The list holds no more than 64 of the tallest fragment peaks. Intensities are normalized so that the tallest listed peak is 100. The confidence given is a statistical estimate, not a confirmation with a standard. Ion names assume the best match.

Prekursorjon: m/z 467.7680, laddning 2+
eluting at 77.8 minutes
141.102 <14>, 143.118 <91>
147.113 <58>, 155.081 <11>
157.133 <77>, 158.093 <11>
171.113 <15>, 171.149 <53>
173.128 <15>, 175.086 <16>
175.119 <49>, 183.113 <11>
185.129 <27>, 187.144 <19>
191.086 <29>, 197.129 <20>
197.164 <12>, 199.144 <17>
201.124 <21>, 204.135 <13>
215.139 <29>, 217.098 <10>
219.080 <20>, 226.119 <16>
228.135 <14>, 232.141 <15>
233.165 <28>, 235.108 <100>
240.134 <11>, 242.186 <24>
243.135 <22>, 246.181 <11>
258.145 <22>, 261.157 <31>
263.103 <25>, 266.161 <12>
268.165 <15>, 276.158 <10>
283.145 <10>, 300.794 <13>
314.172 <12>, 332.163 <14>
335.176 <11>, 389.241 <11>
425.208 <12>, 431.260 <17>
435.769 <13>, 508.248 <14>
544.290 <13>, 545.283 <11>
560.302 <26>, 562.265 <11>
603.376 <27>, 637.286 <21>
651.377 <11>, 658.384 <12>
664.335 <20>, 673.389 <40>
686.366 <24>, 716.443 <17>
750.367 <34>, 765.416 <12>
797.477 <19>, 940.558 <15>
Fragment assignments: 147.11 -> y_1 +K | 276.16 -> y_2 +E | 389.24 -> y_3 +L | 603.38 -> y_5 +TL | 716.44 -> y_6 +I | 219.08 -> b_2 +M(+15.99)A | 332.16 -> b_3 +I | 258.15 -> y_2-H2O | 155.08 -> b_2-CH4SO | 268.17 -> b_3-CH4SO | 191.09 -> a_2 | 435.77 -> parent-CH4SO^2
Sequence: M(+15.99)AITLLEK, probability 90%
Modifications: oxidation on M1
Molecular formula: C41H75N9O13S
Precursor mass error: +1.0 ppm
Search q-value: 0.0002
Protein: Liver carboxylesterase 1F (Ces1f, Q64573)
Position in protein: 375-382
Organism: Rattus norvegicus

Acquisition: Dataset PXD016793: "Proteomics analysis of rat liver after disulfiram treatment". organism=Rattus norvegicus. Experimental condition: strain: Sprague-Dawley; material: liver; treatment: disulfiram; dose: 100 mg/kg body weight; medium: standard diet; time: 12 weeks. The digestion used trypsin. Fragment spectra were generated by HCD and measured on Q Exactive.